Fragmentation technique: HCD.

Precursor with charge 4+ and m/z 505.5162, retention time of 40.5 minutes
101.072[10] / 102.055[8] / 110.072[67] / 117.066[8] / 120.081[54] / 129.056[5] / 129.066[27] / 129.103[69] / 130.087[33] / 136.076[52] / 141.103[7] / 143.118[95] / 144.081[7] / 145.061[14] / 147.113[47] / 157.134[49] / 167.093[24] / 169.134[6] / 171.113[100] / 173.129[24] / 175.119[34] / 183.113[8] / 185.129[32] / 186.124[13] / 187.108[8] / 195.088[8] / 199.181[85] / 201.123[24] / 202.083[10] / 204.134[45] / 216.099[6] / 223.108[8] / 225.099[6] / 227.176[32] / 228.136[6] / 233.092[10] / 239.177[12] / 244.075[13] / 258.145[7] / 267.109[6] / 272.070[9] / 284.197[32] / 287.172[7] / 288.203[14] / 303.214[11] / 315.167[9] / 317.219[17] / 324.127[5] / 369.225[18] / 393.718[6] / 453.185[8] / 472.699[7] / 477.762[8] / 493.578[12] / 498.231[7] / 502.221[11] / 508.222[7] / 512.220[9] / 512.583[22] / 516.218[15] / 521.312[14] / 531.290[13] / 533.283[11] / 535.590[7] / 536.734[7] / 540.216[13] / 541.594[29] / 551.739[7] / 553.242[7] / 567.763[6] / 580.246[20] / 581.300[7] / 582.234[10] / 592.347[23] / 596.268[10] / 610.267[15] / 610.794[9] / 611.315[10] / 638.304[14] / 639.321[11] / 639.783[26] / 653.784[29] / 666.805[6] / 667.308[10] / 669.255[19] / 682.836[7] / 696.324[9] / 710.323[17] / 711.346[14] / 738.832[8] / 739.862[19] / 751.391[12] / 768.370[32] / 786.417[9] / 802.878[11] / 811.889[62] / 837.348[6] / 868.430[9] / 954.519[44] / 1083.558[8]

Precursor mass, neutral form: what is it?
2018.036 Da [(m/z − 1.00728) × 4].

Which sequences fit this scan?
VALLSGGGSGHEPAHAGFIGKG
P(correct): 98%

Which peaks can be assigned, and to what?
102.055 imm(E), 110.072 imm(H), 120.081 imm(F), 143.118 a2, 171.113 b2, 186.124 y2-H2O, 187.108 y2-NH3, 202.083 int. SGG, 204.134 y2, 258.145 int. LSG, 284.197 b3, 315.167 int. LSGG, 393.718 y8(2+), 477.762 y10(2+), 493.578 y16(3+), 512.583 y17(3+), 521.312 y5, 533.283 y11-H2O(2+), 541.594 y18(3+), 639.321 y13(2+), 682.836 y14(2+), 711.346 y15(2+), 739.862 y16(2+), 768.370 y17(2+), 802.878 y18-H2O(2+), 811.889 y18(2+), 868.430 y19(2+), 954.519 y10, 1083.558 y11

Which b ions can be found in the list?
b2 and b3.